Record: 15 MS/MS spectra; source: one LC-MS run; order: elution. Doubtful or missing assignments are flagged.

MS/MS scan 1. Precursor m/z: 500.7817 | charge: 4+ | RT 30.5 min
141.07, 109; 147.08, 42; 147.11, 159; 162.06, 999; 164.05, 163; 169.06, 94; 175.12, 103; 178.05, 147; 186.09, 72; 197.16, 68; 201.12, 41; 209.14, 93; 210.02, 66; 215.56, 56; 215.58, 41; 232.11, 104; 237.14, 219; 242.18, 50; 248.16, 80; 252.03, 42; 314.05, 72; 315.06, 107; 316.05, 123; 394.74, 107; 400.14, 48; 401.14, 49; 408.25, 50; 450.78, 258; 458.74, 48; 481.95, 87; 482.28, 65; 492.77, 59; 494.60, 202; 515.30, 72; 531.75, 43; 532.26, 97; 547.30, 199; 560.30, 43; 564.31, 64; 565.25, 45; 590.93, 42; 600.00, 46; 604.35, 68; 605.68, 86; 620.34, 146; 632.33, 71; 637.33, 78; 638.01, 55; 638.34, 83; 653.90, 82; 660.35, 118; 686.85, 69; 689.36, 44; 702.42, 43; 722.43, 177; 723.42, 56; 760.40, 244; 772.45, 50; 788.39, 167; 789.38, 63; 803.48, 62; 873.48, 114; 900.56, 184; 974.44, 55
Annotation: [(147.11, "y1+ +K"), (248.16, "y2+ +T"), (900.56, "y8+"), (450.78, "y8++"), (604.35, "y11++ +GIH"), (653.90, "y12++ +V"), (722.43, "y13++ +H"), (481.95, "y13+++"), (605.68, "y17+++"), (186.09, "b2+ +AN"), (547.30, "b16+++"), (169.06, "b2-NH3+")]
Best match: ANGNTVHVGIHPSKVQITK - fairly confident
Mods: none | Calculated mass: 1999.0963 Da | Explained intensity: 23% | Order not shown by the fragments: A1-N2, G3-V6, G9-H11, P12-Q16

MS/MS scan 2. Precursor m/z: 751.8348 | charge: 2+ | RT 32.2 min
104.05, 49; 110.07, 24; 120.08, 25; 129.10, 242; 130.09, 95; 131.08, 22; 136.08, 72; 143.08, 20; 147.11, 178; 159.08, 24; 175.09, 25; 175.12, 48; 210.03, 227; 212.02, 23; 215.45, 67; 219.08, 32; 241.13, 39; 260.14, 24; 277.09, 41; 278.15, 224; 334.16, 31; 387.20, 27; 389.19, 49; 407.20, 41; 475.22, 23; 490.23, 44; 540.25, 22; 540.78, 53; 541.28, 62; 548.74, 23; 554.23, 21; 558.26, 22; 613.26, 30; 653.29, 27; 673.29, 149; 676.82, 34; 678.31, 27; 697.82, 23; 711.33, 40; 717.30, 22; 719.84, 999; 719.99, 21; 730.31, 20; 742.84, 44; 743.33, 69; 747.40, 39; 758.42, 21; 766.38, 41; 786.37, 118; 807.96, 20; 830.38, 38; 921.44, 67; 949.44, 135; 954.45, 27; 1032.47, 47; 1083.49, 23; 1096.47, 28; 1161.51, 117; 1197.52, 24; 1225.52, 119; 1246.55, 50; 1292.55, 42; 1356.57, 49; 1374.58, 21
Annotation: [(147.11, "y1+ +K"), (278.15, "y2+ +M"), (407.20, "y3+ +E"), (554.23, "y4+ +M(+15.99)"), (717.30, "y5+ +Y"), (830.38, "y6+ +L"), (387.20, "b3+ +TRE"), (558.26, "b5+ +GN"), (673.29, "b6+ +D"), (786.37, "b7+ +L"), (949.44, "b8+ +Y"), (475.22, "b8++"), (1096.47, "b9+ +M(+15.99)"), (548.74, "b9++"), (1225.52, "b10+ +E"), (613.26, "b10++"), (129.10, "y1-H2O+"), (130.09, "y1-NH3+"), (260.14, "y2-H2O+"), (389.19, "y3-H2O+"), (490.23, "y4-CH4SO+"), (653.29, "y5-CH4SO+"), (766.38, "y6-CH4SO+"), (241.13, "b2-NH3+"), (540.25, "b5-H2O+"), (1032.47, "b9-CH4SO+"), (1292.55, "b11-CH4SO+"), (921.44, "a8+"), (1197.52, "a10+"), (719.84, "prec-CH4SO++"), (742.84, "prec-H2O++"), (743.33, "prec-NH3++"), (104.05, "imm(M)"), (136.08, "imm(Y)")]
Best match: TREGNDLYM(+15.99)EMK - confident
Mods: oxidation on M9 | Calculated mass: 1501.6541 Da | Explained intensity: 72% | Order not shown by the fragments: T1-E3, G4-N5

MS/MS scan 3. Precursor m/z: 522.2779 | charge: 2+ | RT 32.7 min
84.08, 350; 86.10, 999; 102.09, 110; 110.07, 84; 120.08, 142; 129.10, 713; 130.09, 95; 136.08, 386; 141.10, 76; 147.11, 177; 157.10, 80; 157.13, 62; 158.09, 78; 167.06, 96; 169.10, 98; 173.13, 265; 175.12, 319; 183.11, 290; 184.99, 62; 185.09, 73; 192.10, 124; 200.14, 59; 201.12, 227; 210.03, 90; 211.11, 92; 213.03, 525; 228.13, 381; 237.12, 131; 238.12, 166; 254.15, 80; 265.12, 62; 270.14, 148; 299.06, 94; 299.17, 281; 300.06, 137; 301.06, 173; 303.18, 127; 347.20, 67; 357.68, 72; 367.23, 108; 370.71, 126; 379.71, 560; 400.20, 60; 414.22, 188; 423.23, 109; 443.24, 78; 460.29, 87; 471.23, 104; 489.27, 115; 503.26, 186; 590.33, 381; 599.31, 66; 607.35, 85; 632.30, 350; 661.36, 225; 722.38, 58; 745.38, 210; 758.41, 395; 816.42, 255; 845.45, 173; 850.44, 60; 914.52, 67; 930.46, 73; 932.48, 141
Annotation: [(175.12, "y1+ +R"), (303.18, "y2+ +Q"), (503.26, "y4+ +AE"), (632.30, "y5+ +E"), (745.38, "y6+ +L"), (816.42, "y7+ +A"), (930.46, "y8+ +N"), (228.13, "b2+ +LN"), (299.17, "b3+ +A"), (158.09, "y1-NH3+"), (211.11, "b2-NH3+"), (200.14, "a2+"), (86.10, "imm(L/I)")]
Best match: LNALEAEQR - confident
Mods: none | Calculated mass: 1042.5407 Da | Explained intensity: 29% | Order not shown by the fragments: A6-E7

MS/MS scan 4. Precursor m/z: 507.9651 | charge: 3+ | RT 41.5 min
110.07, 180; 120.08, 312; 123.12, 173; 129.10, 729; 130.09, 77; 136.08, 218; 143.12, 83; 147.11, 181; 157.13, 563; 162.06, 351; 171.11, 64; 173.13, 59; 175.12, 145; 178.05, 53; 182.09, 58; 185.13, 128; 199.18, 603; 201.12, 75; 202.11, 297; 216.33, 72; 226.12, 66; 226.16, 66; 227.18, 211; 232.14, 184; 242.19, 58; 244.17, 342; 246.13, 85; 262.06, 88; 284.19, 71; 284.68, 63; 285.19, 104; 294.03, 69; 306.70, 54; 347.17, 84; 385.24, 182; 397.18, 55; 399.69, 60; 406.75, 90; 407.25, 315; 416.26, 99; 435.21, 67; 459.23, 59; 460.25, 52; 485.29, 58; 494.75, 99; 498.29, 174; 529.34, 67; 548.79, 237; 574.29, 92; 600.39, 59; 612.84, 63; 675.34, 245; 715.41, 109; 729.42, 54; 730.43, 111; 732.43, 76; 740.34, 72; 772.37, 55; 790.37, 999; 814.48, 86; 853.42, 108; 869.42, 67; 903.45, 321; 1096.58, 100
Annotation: [(147.11, "y1+ +K"), (244.17, "y2+ +P"), (1096.58, "y9+"), (548.79, "y9++"), (612.84, "y10++ +K"), (185.13, "b2+ +AI"), (814.48, "b7+"), (129.10, "y1-H2O+"), (130.09, "y1-NH3+"), (226.16, "y2-H2O+"), (157.13, "a2+"), (740.34, "int PQYVDH"), (110.07, "imm(H)"), (136.08, "imm(Y)")]
Best match: AIIKPQYVDHIPK - confident
Mods: none | Calculated mass: 1520.8715 Da | Explained intensity: 30% | Order not shown by the fragments: A1-I2, P5-Y7, V8-I11

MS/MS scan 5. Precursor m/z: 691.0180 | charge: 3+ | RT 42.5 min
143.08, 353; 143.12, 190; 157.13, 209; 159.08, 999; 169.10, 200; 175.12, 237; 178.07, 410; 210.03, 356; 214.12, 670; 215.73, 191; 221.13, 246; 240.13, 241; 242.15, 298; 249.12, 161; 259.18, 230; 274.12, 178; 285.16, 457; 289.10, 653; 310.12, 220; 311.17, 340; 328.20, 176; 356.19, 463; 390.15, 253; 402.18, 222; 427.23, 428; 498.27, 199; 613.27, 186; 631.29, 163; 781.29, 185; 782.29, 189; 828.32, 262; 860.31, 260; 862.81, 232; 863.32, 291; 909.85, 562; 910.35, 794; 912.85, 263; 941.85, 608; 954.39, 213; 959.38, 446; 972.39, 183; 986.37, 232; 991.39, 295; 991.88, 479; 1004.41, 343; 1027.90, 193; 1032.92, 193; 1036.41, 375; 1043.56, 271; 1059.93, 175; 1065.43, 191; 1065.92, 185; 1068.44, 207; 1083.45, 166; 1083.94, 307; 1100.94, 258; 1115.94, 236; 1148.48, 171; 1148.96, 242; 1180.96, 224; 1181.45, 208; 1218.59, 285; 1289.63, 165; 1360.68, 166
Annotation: [(1218.59, "y12+"), (1289.63, "y13+ +A"), (1360.68, "y14+ +A"), (143.08, "b2+ +AA"), (214.12, "b3+ +A"), (285.16, "b4+ +A"), (356.19, "b5+ +A"), (427.23, "b6+ +A"), (498.27, "b7+ +A"), (328.20, "a5+")]
Best match: AAAAAAAAAAAAGDANVSAEEAKK - fairly confident
Mods: none | Calculated mass: 2070.0342 Da | Explained intensity: 18% | Order not shown by the fragments: G13-K24

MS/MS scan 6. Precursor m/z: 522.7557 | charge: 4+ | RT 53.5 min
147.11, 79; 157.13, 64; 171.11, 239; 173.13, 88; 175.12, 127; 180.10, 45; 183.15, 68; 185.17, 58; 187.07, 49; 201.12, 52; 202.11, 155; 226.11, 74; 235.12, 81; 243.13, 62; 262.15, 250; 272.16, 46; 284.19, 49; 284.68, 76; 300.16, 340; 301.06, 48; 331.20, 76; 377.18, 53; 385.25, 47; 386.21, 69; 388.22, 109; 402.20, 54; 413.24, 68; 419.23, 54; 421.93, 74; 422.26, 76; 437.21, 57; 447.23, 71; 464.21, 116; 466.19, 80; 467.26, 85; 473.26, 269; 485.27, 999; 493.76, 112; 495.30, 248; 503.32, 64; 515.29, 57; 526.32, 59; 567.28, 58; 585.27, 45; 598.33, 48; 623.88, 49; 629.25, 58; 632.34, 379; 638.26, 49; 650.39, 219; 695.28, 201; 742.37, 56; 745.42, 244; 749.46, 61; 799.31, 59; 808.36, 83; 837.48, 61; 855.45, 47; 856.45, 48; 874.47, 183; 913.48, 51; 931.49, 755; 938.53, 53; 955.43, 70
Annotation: [(175.12, "y1+ +R"), (262.15, "y2+ +S"), (638.26, "y5+ +C(+57.02)SD(+14.02)"), (695.28, "y6+ +G"), (808.36, "y7+ +I"), (955.43, "y8+ +F"), (272.16, "b3+ +LAS"), (385.25, "b4+ +I"), (493.76, "b9++"), (157.13, "a2+")]
Best match: LASIHTPEHFFIGC(+57.02)SD(+14.02)SR - leaning; or LASIHTPEHFFIGC(+57.02)SDSR(+14.02) - doubtful

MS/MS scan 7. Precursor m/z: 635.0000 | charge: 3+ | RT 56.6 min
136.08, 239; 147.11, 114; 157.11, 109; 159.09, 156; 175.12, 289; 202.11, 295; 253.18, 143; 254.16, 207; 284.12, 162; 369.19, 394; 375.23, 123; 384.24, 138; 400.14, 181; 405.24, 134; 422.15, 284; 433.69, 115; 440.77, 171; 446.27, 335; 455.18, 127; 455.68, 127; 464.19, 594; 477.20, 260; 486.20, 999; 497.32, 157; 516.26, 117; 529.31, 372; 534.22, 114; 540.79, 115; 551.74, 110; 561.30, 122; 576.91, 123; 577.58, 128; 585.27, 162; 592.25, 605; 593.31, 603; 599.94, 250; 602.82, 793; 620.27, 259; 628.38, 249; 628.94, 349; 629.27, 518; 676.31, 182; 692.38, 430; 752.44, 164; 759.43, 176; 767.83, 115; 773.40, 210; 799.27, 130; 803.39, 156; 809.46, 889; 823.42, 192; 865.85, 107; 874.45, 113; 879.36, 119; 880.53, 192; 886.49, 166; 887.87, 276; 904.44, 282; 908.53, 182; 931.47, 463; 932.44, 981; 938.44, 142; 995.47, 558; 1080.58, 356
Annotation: [(175.12, "y1+ +R"), (375.23, "y3+ +TV"), (446.27, "y4+ +A"), (593.31, "y5+ +M(+15.99)"), (692.38, "y6+ +V"), (823.42, "y7+ +M"), (995.47, "y9+ +GD"), (384.24, "b3+ +LNR"), (497.32, "b4+ +L"), (752.44, "b7+ +PSA"), (809.46, "b8+ +G"), (405.24, "b8++"), (908.53, "b9+ +V"), (1080.58, "b11+ +GD"), (540.79, "b11++"), (157.11, "y1-H2O+"), (529.31, "y5-CH4SO+"), (628.38, "y6-CH4SO+"), (874.45, "y8-CH4SO+"), (931.47, "y9-CH4SO+"), (880.53, "a9+")]
Best match: LNRLPSAGVGDMVM(+15.99)ATVR - confident
Mods: oxidation on M14 | Calculated mass: 1901.9815 Da | Explained intensity: 35% | Order not shown by the fragments: L1-R3, P5-A7, G10-D11, T16-V17

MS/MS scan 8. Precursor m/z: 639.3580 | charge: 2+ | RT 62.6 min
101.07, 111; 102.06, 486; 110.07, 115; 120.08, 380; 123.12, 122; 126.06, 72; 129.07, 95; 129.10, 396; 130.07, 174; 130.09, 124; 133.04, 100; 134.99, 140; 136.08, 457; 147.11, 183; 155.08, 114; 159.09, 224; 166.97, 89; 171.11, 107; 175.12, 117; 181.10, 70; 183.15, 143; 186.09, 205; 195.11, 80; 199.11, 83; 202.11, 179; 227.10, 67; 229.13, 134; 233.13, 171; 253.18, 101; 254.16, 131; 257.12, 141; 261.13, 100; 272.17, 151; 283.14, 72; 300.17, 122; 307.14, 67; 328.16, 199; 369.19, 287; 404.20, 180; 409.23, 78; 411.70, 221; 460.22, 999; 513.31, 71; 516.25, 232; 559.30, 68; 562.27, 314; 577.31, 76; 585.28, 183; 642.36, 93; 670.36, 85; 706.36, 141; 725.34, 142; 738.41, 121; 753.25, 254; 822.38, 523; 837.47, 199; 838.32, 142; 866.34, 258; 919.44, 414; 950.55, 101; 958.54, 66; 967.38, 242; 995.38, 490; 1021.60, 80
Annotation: [(147.11, "y1+ +K"), (738.41, "y6+"), (837.47, "y7+ +V"), (950.55, "y8+ +I"), (1021.60, "y9+ +A"), (129.07, "b2+ +GA"), (186.09, "b3+ +G"), (257.12, "b4+ +A"), (328.16, "b5+ +A"), (129.10, "y1-H2O+"), (130.09, "y1-NH3+"), (101.07, "a2+"), (229.13, "a4+"), (300.17, "a5+"), (136.08, "imm(Y)")]
Best match: GAGAAIVVYDITK - confident
Mods: none | Calculated mass: 1276.7027 Da | Explained intensity: 22% | Order not shown by the fragments: G1-A2, V8-T12

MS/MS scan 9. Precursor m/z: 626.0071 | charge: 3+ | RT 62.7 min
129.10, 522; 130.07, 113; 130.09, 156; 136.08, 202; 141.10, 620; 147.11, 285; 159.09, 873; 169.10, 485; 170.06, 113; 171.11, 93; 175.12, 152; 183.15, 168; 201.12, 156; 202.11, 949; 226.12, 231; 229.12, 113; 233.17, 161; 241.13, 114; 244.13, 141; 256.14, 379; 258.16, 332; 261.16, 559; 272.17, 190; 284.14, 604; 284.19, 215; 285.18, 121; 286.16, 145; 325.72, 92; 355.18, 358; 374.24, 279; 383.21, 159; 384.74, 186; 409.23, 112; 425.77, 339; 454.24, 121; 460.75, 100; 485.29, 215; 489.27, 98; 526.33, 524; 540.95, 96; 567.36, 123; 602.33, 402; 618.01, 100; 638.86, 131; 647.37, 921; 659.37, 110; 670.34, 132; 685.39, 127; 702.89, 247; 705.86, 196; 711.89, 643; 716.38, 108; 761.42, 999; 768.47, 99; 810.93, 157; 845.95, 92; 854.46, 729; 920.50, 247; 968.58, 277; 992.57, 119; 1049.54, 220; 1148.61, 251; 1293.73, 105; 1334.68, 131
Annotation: [(147.11, "y1+ +K"), (261.16, "y2+ +N"), (374.24, "y3+ +I"), (489.27, "y4+ +D"), (659.37, "y6+ +GL"), (1293.73, "y12+"), (647.37, "y12++"), (711.89, "y13++ +E"), (761.42, "y14++ +V"), (854.46, "y15++ +W"), (602.33, "y16+++ +P"), (169.10, "b2+ +AP"), (355.18, "b3+ +W"), (454.24, "b4+ +V"), (129.10, "y1-H2O+"), (130.09, "y1-NH3+"), (244.13, "y2-NH3+"), (638.86, "y12-NH3++"), (702.89, "y13-H2O++"), (845.95, "y15-NH3++"), (141.10, "a2+"), (171.11, "int GL"), (201.12, "int VE-CO"), (229.12, "int VE"), (256.14, "int PW-CO"), (258.16, "int WV-CO"), (284.14, "int PW"), (286.16, "int WV"), (383.21, "int PWV"), (159.09, "imm(W)")]
Best match: APWVEPLRGPNGLDINK - confident
Mods: none | Calculated mass: 1875.0003 Da | Explained intensity: 62% | Order not shown by the fragments: P6-N11, G12-L13

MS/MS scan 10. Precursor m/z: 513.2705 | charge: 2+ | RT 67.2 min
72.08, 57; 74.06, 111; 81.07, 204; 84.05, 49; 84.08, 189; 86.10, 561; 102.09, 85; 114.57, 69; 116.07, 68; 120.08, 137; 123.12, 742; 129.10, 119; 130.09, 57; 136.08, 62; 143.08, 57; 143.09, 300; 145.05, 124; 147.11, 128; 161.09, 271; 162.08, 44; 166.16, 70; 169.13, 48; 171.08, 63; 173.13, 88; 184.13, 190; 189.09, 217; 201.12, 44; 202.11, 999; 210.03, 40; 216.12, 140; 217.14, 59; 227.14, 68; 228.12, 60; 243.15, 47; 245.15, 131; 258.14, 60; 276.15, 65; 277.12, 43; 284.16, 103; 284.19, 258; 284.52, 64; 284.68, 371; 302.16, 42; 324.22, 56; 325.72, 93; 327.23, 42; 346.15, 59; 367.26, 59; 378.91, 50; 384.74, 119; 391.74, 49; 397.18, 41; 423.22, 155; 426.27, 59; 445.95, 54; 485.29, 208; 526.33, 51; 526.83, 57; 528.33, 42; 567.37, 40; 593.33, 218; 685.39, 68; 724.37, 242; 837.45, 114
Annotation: [(147.11, "y1+ +K"), (276.15, "y2+ +E"), (423.22, "y3+ +F"), (593.33, "y5+ +GI"), (724.37, "y6+ +M"), (837.45, "y7+ +L"), (189.09, "b2+ +TS"), (129.10, "y1-H2O+"), (130.09, "y1-NH3+"), (258.14, "y2-H2O+"), (171.08, "b2-H2O+"), (284.16, "b3-H2O+"), (74.06, "a1+"), (161.09, "a2+"), (84.05, "imm(E-H2O)"), (84.08, "imm(K-NH3)"), (86.10, "imm(L/I)"), (120.08, "imm(F)")]
Best match: TSLMGIFEK - confident
Mods: none | Calculated mass: 1024.5263 Da | Explained intensity: 33% | Order not shown by the fragments: T1-S2, G5-I6

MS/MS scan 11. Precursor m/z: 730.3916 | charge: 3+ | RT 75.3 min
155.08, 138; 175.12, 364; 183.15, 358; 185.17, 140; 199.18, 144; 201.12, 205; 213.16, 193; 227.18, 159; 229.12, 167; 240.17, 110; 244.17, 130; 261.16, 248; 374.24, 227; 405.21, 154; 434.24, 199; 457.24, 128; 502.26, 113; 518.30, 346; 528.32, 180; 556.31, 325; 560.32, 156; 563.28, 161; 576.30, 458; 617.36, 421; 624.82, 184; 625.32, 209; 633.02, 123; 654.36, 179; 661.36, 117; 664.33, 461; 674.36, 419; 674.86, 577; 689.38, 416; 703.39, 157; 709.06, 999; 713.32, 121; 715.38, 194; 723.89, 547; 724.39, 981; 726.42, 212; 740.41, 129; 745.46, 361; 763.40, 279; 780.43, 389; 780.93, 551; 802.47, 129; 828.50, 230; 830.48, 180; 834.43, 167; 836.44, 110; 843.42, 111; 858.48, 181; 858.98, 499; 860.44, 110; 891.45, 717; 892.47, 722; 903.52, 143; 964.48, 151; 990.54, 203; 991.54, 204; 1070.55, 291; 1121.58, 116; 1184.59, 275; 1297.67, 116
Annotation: [(175.12, "y1+ +R"), (405.21, "y3+ +TE"), (518.30, "y4+ +L"), (617.36, "y5+ +V"), (745.46, "y6+ +K"), (560.32, "y9++ +NLM(+15.99)"), (654.36, "y17+++"), (229.12, "b2+ +LD"), (1070.55, "b10+"), (1184.59, "b11+ +N"), (1297.67, "b12+ +L"), (836.44, "b15++ +M(+15.99)KV"), (528.32, "y9-CH4SO++"), (201.12, "a2+"), (709.06, "prec-CH4SO+++"), (724.39, "prec-H2O+++")]
Best match: LDLAGRDLTDNLM(+15.99)KVLTER - confident
Mods: oxidation on M13 | Calculated mass: 2188.1522 Da | Explained intensity: 30% | Order not shown by the fragments: L1-D2, L3-D10, T17-E18
Likely co-fragmented peptide: KAGAEVIGISSDADHTEFVKENNLSMTLLSDIGGK (5+), giving y3+ 261.16, y4+ 374.24, b5+ 457.24, b6+ 556.31, y6+ 576.30, y7+ 689.38, b8+ 726.42, y8+ 802.47, y9+ 903.52

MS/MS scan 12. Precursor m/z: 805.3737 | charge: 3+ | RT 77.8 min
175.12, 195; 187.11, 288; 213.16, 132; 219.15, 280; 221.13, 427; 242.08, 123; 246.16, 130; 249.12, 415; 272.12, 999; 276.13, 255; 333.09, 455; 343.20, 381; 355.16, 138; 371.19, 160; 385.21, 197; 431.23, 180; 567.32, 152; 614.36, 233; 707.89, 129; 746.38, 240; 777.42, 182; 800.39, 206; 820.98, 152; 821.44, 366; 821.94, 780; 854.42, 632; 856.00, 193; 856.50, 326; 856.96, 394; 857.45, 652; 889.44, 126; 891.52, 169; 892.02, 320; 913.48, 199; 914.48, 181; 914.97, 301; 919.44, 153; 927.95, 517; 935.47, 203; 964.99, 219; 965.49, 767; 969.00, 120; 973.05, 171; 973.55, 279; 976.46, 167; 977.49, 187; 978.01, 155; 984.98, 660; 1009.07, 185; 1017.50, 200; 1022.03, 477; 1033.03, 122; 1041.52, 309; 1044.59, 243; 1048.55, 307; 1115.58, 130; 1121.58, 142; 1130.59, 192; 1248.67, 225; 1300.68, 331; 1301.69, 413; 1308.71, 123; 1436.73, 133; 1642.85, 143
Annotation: [(175.12, "y1+ +R"), (567.32, "y10++"), (1248.67, "y11+ +D"), (746.38, "y13++ +EN"), (854.42, "y15++ +TD"), (927.95, "y16++ +F"), (984.98, "y17++ +N"), (1041.52, "y18++ +L"), (333.09, "b3+ +DGC(+57.02)"), (919.44, "y16-NH3++"), (976.46, "y17-NH3++")]
Best match: DGC(+57.02)LNFTDENDEVLISGFGRR - fairly confident
Mods: carbamidomethylation on C3 | Calculated mass: 2413.0968 Da | Explained intensity: 21% | Order not shown by the fragments: D1-C3, T7-D8, E9-N10, E12-R20
Likely co-fragmented peptide: SVFQQLLYSEVESKYPEQIK (3+), giving b2+ 187.11, y5+ 614.36, y6+ 777.42, y9+ 1121.58, y12+ 1436.73

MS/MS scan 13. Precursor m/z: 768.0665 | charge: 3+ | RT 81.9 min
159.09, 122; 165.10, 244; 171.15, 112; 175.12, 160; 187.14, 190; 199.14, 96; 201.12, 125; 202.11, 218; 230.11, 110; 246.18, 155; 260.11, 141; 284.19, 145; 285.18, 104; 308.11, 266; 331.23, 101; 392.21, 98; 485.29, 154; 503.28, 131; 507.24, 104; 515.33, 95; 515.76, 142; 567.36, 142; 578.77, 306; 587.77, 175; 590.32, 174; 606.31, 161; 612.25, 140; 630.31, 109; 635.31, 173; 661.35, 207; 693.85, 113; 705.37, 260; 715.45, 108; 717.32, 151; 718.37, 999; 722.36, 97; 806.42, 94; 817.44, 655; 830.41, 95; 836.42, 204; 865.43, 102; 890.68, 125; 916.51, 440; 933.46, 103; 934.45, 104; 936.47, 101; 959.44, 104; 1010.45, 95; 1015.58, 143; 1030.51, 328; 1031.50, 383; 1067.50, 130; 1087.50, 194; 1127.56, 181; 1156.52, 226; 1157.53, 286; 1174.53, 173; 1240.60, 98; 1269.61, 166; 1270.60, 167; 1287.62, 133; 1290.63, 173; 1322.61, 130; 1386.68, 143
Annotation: [(331.23, "y3+ +LAK"), (503.28, "y5+ +GD"), (590.32, "y6+ +S"), (661.35, "y7+ +A"), (718.37, "y8+ +G"), (817.44, "y9+ +V"), (916.51, "y10+ +V"), (1015.58, "y11+ +V"), (1087.50, "b10+"), (1174.53, "b11+ +S"), (587.77, "b11++"), (1287.62, "b12+ +I"), (1386.68, "b13+ +V"), (693.85, "b13++"), (201.12, "y2-NH3+"), (1156.52, "b11-H2O+"), (578.77, "b11-H2O++"), (1269.61, "b12-H2O+"), (1270.60, "b12-NH3+"), (635.31, "b12-H2O++"), (171.15, "int VV-CO"), (199.14, "int VV"), (1157.53, "b11-H2O+ isotope")]
Best match: SGC(+57.02)GYLQHALSIVVVGASGDLAK - fairly confident
Mods: carbamidomethylation on C3 | Calculated mass: 2301.1787 Da | Explained intensity: 47% | Order not shown by the fragments: S1-L10, G19-D20, L21-K23

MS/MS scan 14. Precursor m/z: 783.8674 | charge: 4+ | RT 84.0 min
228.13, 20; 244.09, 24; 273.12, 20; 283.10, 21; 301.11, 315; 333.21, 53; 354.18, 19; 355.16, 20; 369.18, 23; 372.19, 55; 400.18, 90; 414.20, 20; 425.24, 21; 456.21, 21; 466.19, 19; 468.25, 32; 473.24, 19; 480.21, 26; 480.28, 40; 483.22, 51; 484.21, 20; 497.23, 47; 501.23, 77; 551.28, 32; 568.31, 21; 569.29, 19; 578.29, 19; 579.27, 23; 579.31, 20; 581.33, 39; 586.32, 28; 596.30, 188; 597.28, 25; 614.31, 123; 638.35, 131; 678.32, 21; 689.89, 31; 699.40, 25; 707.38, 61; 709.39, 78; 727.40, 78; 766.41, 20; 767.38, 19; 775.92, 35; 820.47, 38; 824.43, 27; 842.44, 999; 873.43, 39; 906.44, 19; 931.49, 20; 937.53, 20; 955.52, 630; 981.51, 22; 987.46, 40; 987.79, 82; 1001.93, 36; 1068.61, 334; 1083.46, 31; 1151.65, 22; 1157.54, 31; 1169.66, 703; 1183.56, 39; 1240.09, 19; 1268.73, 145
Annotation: [(579.31, "y4+"), (707.38, "y5+ +Q"), (820.47, "y6+ +L"), (873.43, "y13++"), (1183.56, "y19++"), (1240.09, "y20++ +L"), (906.44, "y22+++ +TH"), (987.46, "y25+++ +AGD"), (1001.93, "b19++"), (1083.46, "b20++ +Y"), (614.31, "y9-H2O++"), (987.79, "y25+++ isotope")]
Best match: ATAGDTHLGGEDFDNRMVDYFLQEFKR - fairly confident
Mods: none | Calculated mass: 3131.4407 Da | Explained intensity: 10% | Order not shown by the fragments: A1-T2, A3-D5, T6-H7, G9-D14, N15-D19, E24-R27

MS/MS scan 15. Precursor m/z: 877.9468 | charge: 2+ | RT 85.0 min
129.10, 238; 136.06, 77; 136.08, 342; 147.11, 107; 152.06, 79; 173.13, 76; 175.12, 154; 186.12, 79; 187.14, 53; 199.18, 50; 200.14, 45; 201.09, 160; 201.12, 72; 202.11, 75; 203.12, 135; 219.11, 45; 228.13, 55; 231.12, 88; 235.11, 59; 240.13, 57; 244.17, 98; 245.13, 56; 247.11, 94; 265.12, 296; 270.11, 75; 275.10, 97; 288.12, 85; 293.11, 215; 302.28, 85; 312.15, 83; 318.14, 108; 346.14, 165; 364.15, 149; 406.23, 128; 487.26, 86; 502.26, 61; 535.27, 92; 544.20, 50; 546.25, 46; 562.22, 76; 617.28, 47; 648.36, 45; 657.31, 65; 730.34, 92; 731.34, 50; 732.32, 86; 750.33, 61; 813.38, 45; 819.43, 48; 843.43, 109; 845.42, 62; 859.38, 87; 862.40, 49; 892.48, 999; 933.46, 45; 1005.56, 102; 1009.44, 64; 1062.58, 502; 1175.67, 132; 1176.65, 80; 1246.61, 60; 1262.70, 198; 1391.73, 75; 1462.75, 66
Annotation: [(147.11, "y1+ +K"), (406.23, "y4+ +TSA"), (535.27, "y5+ +E"), (648.36, "y6+ +L"), (892.48, "y8+ +PF"), (1005.56, "y9+ +I"), (1062.58, "y10+ +G"), (1175.67, "y11+ +L"), (1262.70, "y12+ +S"), (1391.73, "y13+ +E"), (293.11, "b2+ +EY"), (364.15, "b3+ +A"), (750.33, "b7+"), (129.10, "y1-H2O+"), (200.14, "y2-H2O+"), (201.12, "y2-NH3+"), (275.10, "b2-H2O+"), (346.14, "b3-H2O+"), (562.22, "b5-H2O+"), (732.32, "b7-H2O+"), (265.12, "a2+"), (201.09, "int AE"), (235.11, "int YA"), (245.13, "int PF"), (270.11, "int AES-H2O"), (288.12, "int AES"), (487.26, "int PFLE"), (136.08, "imm(Y)")]
Best match: EYAESLGIPFLETSAK - confident
Mods: none | Calculated mass: 1753.8774 Da | Explained intensity: 64% | Order not shown by the fragments: E1-Y2, P9-F10, T13-A15

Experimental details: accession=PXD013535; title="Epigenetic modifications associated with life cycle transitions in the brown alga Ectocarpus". Source species: Ectocarpus siliculosus. Protease for the digest: trypsin. Spectra were recorded on Q Exactive HF-X using HCD fragmentation.